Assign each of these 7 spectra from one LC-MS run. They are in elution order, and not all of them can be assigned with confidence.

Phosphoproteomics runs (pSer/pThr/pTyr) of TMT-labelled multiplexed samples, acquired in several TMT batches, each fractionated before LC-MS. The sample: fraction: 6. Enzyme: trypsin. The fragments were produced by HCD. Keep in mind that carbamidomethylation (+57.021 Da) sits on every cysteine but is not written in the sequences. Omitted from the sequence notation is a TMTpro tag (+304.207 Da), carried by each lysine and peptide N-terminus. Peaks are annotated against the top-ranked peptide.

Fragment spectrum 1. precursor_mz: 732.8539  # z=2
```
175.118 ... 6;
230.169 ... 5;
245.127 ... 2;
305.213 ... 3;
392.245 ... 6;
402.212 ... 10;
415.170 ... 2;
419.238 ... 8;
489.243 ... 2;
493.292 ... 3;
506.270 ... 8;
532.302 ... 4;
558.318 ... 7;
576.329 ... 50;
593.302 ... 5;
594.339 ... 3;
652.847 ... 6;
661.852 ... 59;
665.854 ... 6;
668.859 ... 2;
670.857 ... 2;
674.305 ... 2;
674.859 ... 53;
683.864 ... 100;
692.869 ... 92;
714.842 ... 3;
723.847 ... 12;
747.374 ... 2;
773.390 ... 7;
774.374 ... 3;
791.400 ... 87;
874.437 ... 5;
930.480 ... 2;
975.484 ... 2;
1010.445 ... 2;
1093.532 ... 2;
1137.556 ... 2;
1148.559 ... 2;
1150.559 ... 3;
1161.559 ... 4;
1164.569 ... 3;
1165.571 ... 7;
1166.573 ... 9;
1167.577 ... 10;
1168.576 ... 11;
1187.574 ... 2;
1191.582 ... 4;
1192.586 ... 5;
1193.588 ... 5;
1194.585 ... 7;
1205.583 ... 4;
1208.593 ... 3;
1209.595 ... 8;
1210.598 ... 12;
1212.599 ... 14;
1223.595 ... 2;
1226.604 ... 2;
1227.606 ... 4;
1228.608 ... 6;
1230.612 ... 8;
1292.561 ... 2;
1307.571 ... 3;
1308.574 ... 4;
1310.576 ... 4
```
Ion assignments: 175.12: y(1), 245.13: int PF, 305.21: cleaved tag, 392.25: b(1), 402.21: y(3)-NH3, 419.24: y(3), 489.24: y(4)-NH3, 493.29: b(2), 506.27: y(4), 576.33: b(3)-H3PO4, 593.30: y(5), 674.31: b(3), 683.86: p-H3PO4++, 723.85: p-H2O++, 773.39: y(7)-H2O, 774.37: y(7)-NH3, 791.40: y(7), 874.44: y(8)-H3PO4, 975.48: y(9)-H3PO4
Possible identities:
1. STT(ph)PTSSPFR, probability 0.99
Share of listed intensity explained: 44% | Bonds covered: 7 of 9

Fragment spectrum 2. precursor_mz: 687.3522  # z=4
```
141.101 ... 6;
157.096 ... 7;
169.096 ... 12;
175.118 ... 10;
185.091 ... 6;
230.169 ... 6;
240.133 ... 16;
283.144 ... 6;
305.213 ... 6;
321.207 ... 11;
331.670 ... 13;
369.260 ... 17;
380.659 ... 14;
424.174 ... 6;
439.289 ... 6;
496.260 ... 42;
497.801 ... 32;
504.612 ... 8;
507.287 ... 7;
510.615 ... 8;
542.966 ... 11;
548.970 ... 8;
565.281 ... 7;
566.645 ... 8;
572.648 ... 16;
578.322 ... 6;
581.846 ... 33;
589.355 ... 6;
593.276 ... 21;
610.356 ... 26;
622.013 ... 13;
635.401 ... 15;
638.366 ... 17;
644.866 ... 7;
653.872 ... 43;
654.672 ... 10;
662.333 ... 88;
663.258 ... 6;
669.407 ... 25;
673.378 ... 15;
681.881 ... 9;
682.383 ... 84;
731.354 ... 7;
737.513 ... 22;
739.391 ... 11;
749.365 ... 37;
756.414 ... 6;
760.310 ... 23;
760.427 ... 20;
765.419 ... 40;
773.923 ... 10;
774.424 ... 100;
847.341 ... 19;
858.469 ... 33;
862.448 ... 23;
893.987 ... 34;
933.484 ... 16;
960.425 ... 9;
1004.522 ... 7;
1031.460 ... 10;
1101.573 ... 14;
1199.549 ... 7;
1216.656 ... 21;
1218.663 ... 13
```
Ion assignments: 141.10: int PA-CO, 157.10: int PS-CO, 169.10: int PA, 175.12: y(1), 185.09: int PS, 240.13: int PAA, 283.14: y(5)-H3PO4++, 305.21: cleaved tag, 331.67: y(6)-H3PO4++, 369.26: b(1)++, 380.66: y(6)++, 424.17: y(7)++, 496.26: y(4), 497.80: b(3)++, 565.28: y(5)-H3PO4, 581.85: b(5)++, 610.36: b(6)++, 644.87: b(7)-H2O++, 653.87: b(7)++, 662.33: y(6)-H3PO4, 663.26: y(5), 673.38: b(8)-H2O++, 682.38: b(8)++, 737.51: b(1), 749.37: y(7)-H3PO4, 760.31: y(6), 765.42: b(10)-H2O++, 774.42: b(10)++, 847.34: y(7), 858.47: b(12)++, 862.45: y(8)-H3PO4, 893.99: b(13)++, 933.48: y(9)-H3PO4, 960.43: y(8), 1004.52: y(10)-H3PO4, 1031.46: y(9), 1101.57: y(11)-H3PO4, 1199.55: y(11)
Possible identities:
1. KPCPAGSGPSPAALSPS(ph)PSHR, probability 0.99
Share of listed intensity explained: 75% | Bonds covered: 14 of 20

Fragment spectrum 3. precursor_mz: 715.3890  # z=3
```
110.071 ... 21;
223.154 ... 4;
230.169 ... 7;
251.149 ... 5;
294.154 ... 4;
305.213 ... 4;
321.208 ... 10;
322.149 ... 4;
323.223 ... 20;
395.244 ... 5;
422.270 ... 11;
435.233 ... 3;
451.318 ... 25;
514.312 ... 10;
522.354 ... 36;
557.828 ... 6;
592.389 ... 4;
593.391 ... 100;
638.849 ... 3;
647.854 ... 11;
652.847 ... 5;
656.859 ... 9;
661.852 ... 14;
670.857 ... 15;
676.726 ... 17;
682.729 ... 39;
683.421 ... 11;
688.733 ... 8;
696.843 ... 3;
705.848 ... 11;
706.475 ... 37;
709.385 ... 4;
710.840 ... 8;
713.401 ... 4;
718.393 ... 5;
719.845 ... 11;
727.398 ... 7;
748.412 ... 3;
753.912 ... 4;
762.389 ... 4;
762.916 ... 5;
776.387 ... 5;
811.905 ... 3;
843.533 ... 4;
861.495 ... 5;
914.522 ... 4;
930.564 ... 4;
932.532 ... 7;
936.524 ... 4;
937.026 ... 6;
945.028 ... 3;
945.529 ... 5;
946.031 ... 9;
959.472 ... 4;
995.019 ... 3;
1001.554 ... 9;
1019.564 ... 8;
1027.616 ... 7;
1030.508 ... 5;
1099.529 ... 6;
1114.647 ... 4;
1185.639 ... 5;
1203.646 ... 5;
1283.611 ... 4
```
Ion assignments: 110.07: immonium H, 223.15: int HI-CO, 251.15: int HI, 305.21: cleaved tag, 322.15: int PSH, 422.27: y(5)++, 435.23: int PSHI, 451.32: y(1), 514.31: y(7)++, 522.35: y(2), 557.83: y(8)++, 593.39: y(3), 670.86: b(11)-H3PO4++, 682.73: p-H3PO4+++, 706.48: y(4), 709.39: p-H2O+++, 710.84: b(11)-H2O++, 719.85: b(11)++, 727.40: b(12)-H3PO4++, 748.41: b(5)-H3PO4, 762.92: b(13)-H3PO4++, 776.39: b(12)++, 811.91: b(13)++, 843.53: y(5), 861.50: b(6)-H3PO4, 930.56: y(6), 932.53: b(7)-H3PO4, 959.47: b(6), 1019.56: b(8)-H3PO4, 1027.62: y(7), 1030.51: b(7), 1099.53: b(8)-H2O, 1114.65: y(8), 1203.65: b(10)-H3PO4, 1283.61: b(10)-H2O
Possible identities:
1. S(ph)SSSLLASPSHIAAK, probability 0.35
2. SSS(ph)SLLASPSHIAAK, probability 0.25
3. SSSS(ph)LLASPSHIAAK, probability 0.20
4. SS(ph)SSLLASPSHIAAK, probability 0.15
Same sequence; the site is what is uncertain.

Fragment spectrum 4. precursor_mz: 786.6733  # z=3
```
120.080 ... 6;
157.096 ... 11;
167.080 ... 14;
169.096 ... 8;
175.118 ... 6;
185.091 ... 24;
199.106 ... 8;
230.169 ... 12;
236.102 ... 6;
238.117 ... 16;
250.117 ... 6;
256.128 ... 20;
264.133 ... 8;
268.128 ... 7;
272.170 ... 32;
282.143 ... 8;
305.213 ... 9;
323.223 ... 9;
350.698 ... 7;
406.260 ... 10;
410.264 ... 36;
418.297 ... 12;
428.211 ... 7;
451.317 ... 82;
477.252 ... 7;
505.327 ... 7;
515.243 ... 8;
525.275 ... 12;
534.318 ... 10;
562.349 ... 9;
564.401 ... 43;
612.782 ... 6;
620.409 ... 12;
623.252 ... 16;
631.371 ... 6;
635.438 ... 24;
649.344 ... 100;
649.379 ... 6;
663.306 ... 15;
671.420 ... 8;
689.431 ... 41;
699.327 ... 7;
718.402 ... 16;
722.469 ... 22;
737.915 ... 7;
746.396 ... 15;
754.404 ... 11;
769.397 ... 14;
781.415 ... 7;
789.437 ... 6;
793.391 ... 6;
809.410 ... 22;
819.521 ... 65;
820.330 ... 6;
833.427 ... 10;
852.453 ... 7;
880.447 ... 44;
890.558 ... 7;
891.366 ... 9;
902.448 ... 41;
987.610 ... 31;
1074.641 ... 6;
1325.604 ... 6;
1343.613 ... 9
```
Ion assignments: 120.08: immonium F, 175.12: y(1), 272.17: y(2), 305.21: cleaved tag, 418.30: b(1), 505.33: b(2), 525.28: y(5)-H3PO4, 562.35: b(3), 623.25: y(5), 631.37: b(4)-H2O, 649.38: b(4), 781.42: a(5), 809.41: b(5), 820.33: y(7)-H3PO4, 852.45: a(6), 880.45: b(6), 891.37: y(8)-H3PO4
Possible identities:
1. LSGSCAPSTGFAS(ph)QPSS(ph)PR, probability 0.65
2. LSGSCAPSTGFAS(ph)QPS(ph)SPR, probability 0.30
Same sequence; the site is what is uncertain.

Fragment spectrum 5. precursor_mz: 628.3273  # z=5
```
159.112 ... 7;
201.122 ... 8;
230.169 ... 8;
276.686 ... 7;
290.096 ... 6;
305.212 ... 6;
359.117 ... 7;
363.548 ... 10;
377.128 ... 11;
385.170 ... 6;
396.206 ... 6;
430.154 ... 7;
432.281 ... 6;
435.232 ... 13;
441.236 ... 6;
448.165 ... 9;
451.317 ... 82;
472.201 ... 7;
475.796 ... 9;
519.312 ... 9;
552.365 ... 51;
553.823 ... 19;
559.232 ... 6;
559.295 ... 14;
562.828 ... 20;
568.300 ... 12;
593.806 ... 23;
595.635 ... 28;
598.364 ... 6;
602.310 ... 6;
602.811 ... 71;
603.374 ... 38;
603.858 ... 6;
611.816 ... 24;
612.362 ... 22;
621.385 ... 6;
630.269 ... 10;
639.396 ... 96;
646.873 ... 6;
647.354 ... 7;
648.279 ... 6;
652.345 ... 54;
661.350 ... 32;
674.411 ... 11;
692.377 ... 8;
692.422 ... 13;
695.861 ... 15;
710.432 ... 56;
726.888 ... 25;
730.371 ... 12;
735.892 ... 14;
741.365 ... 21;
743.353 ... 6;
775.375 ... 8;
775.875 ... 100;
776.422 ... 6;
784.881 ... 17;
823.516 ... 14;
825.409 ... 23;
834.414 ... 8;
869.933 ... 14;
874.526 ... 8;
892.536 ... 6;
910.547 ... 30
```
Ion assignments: 201.12: int IS, 276.69: y(2)++, 290.10: int SSD, 305.21: cleaved tag, 377.13: int SSSD, 432.28: b(3)-H3PO4++, 451.32: y(1), 475.80: b(4)-H3PO4++, 519.31: b(5)-H3PO4++, 552.37: y(2), 559.30: b(5)-H2O++, 562.83: b(6)-H3PO4++, 568.30: b(5)++, 602.81: b(6)-H2O++, 611.82: b(6)++, 612.36: b(7)-H3PO4++, 621.39: y(3)-H2O, 639.40: y(3), 652.35: b(7)-H2O++, 661.35: b(7)++, 692.38: b(8)-H3PO4++, 692.42: y(4)-H2O, 710.43: y(4), 726.89: y(12)-H2O++, 735.89: y(12)++, 741.37: b(8)++, 775.88: b(9)-H2O++, 776.42: y(13)-H2O++, 784.88: b(9)++, 823.52: y(5), 825.41: b(10)-H2O++, 834.41: b(10)++, 869.93: b(11)++, 892.54: y(6)-H2O, 910.55: y(6)
Possible identities:
1. KGS(ph)SSSVCSVASSSDISLASTK, probability 0.90
2. KGSS(ph)SSVCSVASSSDISLASTK, probability 0.05
Same sequence; the site is what is uncertain.
Share of listed intensity explained: 75% | Bonds covered: 13 of 21

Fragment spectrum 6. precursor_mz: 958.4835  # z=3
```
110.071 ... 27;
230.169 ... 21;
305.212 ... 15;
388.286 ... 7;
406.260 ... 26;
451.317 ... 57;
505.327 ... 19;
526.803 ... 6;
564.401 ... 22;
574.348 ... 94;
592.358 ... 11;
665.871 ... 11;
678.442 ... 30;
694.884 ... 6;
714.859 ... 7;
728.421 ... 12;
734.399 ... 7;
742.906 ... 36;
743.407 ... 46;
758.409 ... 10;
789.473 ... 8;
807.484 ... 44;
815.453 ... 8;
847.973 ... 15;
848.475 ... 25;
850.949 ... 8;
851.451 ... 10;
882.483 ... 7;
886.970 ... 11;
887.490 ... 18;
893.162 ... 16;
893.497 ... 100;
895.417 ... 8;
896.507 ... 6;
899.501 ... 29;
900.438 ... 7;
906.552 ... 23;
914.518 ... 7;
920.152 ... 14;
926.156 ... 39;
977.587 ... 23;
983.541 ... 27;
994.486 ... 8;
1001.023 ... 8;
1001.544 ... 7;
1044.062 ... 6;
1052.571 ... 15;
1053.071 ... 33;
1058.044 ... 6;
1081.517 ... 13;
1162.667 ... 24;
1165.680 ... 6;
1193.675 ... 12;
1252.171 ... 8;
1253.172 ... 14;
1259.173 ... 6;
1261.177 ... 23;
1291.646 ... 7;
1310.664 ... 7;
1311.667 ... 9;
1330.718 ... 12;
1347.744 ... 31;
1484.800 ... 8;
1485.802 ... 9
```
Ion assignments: 110.07: immonium H, 305.21: cleaved tag, 406.26: b(1), 451.32: y(1), 505.33: b(2), 564.40: y(2), 574.35: b(3)-H3PO4, 678.44: y(3), 714.86: b(11)-H3PO4++, 728.42: b(5)-H3PO4, 734.40: y(11)-NH3++, 742.91: y(11)++, 743.41: y(11)++ M+1, 789.47: y(4)-H2O, 807.48: y(4), 815.45: b(6)-H3PO4, 847.97: y(13)++, 848.48: y(13)++ M+1, 882.48: y(14)-H3PO4++, 895.42: b(6)-H2O, 906.55: y(5), 914.52: b(7)-H3PO4, 977.59: y(6), 994.49: b(7)-H2O, 1052.57: y(18)-H3PO4++, 1053.07: y(18)-H3PO4++ M+1, 1081.52: b(8)-H3PO4, 1162.67: y(8), 1291.65: b(10)-H3PO4, 1330.72: y(10)-NH3, 1347.74: y(10), 1484.80: y(11), 1485.80: y(11) M+1
Possible identities:
1. TVS(ph)PGSVS(ph)PIHGQGQAVENLK, probability 0.95
Share of listed intensity explained: 61% | Bonds covered: 12 of 20

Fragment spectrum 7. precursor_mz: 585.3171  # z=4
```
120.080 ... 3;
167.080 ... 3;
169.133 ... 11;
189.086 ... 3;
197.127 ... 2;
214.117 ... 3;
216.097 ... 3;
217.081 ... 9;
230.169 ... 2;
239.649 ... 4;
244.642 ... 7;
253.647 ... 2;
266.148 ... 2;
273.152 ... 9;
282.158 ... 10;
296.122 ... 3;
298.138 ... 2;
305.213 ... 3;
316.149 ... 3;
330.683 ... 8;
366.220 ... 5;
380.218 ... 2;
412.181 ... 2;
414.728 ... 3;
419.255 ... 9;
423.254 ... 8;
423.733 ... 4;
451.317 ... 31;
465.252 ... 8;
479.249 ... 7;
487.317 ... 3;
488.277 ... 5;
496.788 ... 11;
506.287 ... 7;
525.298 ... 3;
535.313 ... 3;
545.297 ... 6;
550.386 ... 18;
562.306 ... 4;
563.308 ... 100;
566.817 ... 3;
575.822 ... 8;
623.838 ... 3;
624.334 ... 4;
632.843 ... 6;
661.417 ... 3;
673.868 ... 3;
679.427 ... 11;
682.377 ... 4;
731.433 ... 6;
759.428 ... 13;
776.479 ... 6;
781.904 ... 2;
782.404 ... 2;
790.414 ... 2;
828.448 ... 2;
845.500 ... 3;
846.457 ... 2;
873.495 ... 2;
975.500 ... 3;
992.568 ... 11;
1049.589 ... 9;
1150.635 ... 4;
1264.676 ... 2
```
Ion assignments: 120.08: immonium F, 167.08: int S(-h2o)P, 169.13: int PV-CO, 189.09: int SE-CO, 197.13: int PV, 214.12: int VN, 216.10: int NT, 217.08: int SE, 296.12: int S(-h2o)PE, 298.14: int VSE-H2O, 305.21: cleaved tag, 316.15: int VSE, 419.26: b(1), 423.25: y(5)++, 451.32: y(1), 488.28: b(2)-H2O, 496.79: y(6)++, 506.29: b(2), 525.30: y(7)++, 535.31: a(3), 545.30: b(3)-H2O, 550.39: y(2), 563.31: b(3), 566.82: y(8)-H2O++, 575.82: y(8)++, 623.84: y(9)-H2O++, 624.33: y(9)-NH3++, 632.84: y(9)++, 661.42: y(3)-H2O, 673.87: y(10)-NH3++, 679.43: y(3), 682.38: y(10)++, 731.43: a(5), 759.43: b(5), 776.48: y(4), 781.90: y(12)-NH3++, 782.40: y(12)-NH3++ M+1, 790.41: y(12)++, 828.45: b(6)-H2O, 845.50: y(5), 846.46: b(6), 975.50: b(7), 992.57: y(6), 1049.59: y(7), 1150.64: y(8), 1264.68: y(9)
Possible identities:
1. NSGPVSEVNTGFS(-h2o)PEVK, probability 0.90
Share of listed intensity explained: 81% | Bonds covered: 15 of 16